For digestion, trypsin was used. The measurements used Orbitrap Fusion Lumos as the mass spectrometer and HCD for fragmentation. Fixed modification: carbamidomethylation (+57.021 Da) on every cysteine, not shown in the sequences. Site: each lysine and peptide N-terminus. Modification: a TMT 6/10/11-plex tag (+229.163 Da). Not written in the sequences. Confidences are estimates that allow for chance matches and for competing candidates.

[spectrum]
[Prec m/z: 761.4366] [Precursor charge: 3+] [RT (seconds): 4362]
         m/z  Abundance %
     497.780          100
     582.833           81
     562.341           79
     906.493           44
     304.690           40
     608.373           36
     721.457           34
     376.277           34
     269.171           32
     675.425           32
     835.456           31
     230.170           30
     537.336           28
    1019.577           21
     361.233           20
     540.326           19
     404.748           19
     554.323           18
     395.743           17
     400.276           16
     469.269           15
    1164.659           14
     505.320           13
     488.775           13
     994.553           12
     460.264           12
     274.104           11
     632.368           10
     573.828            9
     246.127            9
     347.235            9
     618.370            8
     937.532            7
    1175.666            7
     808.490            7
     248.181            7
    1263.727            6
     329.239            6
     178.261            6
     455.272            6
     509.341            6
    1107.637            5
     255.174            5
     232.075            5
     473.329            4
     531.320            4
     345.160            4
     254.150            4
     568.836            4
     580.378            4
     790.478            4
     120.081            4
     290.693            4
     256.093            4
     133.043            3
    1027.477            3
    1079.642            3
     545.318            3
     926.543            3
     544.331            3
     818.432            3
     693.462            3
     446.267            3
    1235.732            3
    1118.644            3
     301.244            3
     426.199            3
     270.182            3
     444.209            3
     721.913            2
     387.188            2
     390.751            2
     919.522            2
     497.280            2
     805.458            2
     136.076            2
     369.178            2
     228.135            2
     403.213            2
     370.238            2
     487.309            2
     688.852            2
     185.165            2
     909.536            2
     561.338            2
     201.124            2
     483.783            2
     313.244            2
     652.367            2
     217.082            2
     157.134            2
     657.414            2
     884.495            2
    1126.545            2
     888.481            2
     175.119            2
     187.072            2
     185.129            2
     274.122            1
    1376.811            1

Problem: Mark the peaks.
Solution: 376.277 -> y1 +K; 505.320 -> y2 +E; 562.341 -> y3 +G; 675.425 -> y4 +I; 835.456 -> y5 +C; 906.493 -> y6 +A; 1019.577 -> y7 +I; 1118.644 -> y8 +V; 1175.666 -> y9 +G; 329.239 -> b1 +V; 400.276 -> b2 +A; 537.336 -> b3 +H; 269.171 -> b3++; 608.373 -> b4 +A; 304.690 -> b4++; 721.457 -> b5 +L; 361.233 -> b5++; 808.490 -> b6 +S; 404.748 -> b6++; 937.532 -> b7 +E; 469.269 -> b7++; 994.553 -> b8 +G; 497.780 -> b8++; 1107.637 -> b9 +L; 554.323 -> b9++; 1164.659 -> b10 +G; 582.833 -> b10++; 1263.727 -> b11 +V; 632.368 -> b11++; 1376.811 -> b12 +I; 487.309 -> y2-H2O; 544.331 -> y3-H2O; 545.318 -> y3-NH3; 657.414 -> y4-H2O; 818.432 -> y5-NH3; 888.481 -> y6-H2O; 790.478 -> b6-H2O; 395.743 -> b6-H2O++; 919.522 -> b7-H2O; 460.264 -> b7-H2O++; 488.775 -> b8-H2O++; 573.828 -> b10-H2O++; 301.244 -> a1; 509.341 -> a3; 580.378 -> a4; 693.462 -> a5; 909.536 -> a7; 1079.642 -> a9; 1235.732 -> a11; 157.134 -> int(AL-CO); 185.129 -> int(AL); 187.072 -> int(EG); 201.124 -> int(LS); 217.082 -> int(SE); 228.135 -> int(GLG); 232.075 -> int(AC); 246.127 -> int(CI-CO); 256.093 -> int(SEG-H2O); 270.182 -> int(LGV); 274.104 -> int(SEG); 274.122 -> int(CI); 345.160 -> int(IAC); 387.188 -> int(LSEG); 133.043 -> imm. C(cam); 230.170 -> cleaved tag

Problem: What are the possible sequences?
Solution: VAHALSEGLGVIACIGEK
Confidence: 99%

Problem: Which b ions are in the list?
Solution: b1, b2, b3, b4, b5, b6, b7, b8, b9, b10, b11 and b12.

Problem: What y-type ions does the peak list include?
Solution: y1, y2, y3, y4, y5, y6, y7, y8 and y9.

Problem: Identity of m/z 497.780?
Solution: mz=497.780; ion=b8++; description=the first 8 residues (VAHALSEG), charge 2+

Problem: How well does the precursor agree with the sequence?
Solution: That is an error of +0.4 ppm, since the calculated m/z is 761.4363.